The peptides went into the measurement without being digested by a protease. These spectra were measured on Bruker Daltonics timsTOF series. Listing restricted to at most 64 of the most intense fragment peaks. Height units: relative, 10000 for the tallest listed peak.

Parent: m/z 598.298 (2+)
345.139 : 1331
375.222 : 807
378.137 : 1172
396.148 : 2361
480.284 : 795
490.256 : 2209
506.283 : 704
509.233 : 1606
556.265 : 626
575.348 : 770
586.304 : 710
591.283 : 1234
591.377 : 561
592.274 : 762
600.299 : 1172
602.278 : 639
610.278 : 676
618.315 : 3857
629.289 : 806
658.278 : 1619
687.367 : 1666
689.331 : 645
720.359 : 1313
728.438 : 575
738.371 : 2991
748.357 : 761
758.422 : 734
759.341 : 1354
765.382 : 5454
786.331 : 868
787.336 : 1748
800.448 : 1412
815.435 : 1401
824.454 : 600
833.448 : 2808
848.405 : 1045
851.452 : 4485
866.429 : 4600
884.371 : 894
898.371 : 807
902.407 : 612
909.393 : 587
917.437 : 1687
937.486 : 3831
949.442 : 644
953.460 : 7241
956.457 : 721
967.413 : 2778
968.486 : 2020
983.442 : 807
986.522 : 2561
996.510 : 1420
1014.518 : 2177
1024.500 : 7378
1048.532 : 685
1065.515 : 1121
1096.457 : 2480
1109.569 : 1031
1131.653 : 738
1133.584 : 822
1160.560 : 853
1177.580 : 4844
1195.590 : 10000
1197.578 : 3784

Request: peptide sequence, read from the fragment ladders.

The precursor's neutral mass is 1194.581 Da, given m/z 598.298 and charge 2+.

y ladder as read from the C-terminus, with water plus a proton (19.018) as the base:
y2 345.139: +326.121 = perhaps Y + Y
y? 687.367: +342.228 = an unresolved gap
y? 800.448: +113.081 = L/I
The gap from the last y ion to the whole peptide (MH+) is 395.14, which corresponds to an unresolved gap

Series: b; read from: N-terminus; start: a proton (1.007):
b? 396.148: +395.141 = an unresolved gap
b? 509.233: +113.085 = L/I
b? 610.278: +101.045 = T
b? 738.371: +128.093 = K
b? 851.452: +113.081 = L/I
b? 1014.518: +163.066 = Y
From the last b ion to the whole peptide (MH+, less water): 163.06 = Y

Sequence with mass gaps: <gap 395.141>LTKLYY. Each L may be isoleucine.

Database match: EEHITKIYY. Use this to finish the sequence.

The gap of 395.141 is EEH, calculated 395.144.
Its calculated mass is 1194.592 Da, and the precursor gives 1194.581.

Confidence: secure
Assignments: precursor = 1195.590, b7 = 851.452, b6 = 738.371, b7-H2O = 833.448, a8 = 986.522, b3 = 396.148, b8 = 1014.518, y5 = 687.367, b4 = 509.233, b8-H2O = 996.510, y6 = 800.448, y2 = 345.139, b6-H2O = 720.359, b3-H2O = 378.137, internal HITK = 480.284, b5-H2O = 592.274, y8-H2O = 1048.532, b5 = 610.278